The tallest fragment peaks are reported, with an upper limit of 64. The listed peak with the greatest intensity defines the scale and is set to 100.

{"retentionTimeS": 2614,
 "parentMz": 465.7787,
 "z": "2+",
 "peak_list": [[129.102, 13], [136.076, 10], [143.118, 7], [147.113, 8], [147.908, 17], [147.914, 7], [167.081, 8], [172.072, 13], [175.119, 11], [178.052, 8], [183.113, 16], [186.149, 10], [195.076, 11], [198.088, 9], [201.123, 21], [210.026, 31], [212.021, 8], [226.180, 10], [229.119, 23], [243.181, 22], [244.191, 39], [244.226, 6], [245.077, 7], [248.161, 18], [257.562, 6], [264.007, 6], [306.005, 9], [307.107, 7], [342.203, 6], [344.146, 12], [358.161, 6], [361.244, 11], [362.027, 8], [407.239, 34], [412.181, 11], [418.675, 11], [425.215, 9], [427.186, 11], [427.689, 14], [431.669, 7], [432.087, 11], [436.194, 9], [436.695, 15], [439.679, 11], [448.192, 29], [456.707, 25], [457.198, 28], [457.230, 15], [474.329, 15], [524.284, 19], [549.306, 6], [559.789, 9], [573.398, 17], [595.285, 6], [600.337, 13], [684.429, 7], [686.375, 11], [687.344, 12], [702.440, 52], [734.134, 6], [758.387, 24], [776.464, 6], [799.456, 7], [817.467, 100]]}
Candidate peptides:
- IDEVLITK	0.99
Modified residues: none
Theoretical neutral mass: 929.5433 Da
Error: -0.5 ppm
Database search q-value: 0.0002
From protein: Probable hemolysin-related protein (cbdbA1389, A0A916KN32)
Position in protein: 409-416
Observed mass: 929.543 Da
Marked peaks: 129.102 y(1)-H2O, 147.113 y(1), 201.123 a(2), 229.119 b(2), 248.161 y(2), 342.203 internal EVL, 344.146 internal DEV, 358.161 b(3), 361.244 y(3), 457.230 b(4), 474.329 y(4), 573.398 y(5), 684.429 y(6)-H2O, 702.440 y(6), 799.456 y(7)-H2O, 817.467 y(7)

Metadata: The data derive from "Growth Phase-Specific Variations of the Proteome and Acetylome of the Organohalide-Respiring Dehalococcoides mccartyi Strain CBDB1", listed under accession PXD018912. The sample was sourced from Dehalococcoides mccartyi CBDB1. The sample: strain: CBDB1; material: cells; medium: carbonate-buffered synthetic medium with acetate, hydrogen and 1,2,3-trichlorobenzene. Proteins were subjected to digestion with trypsin.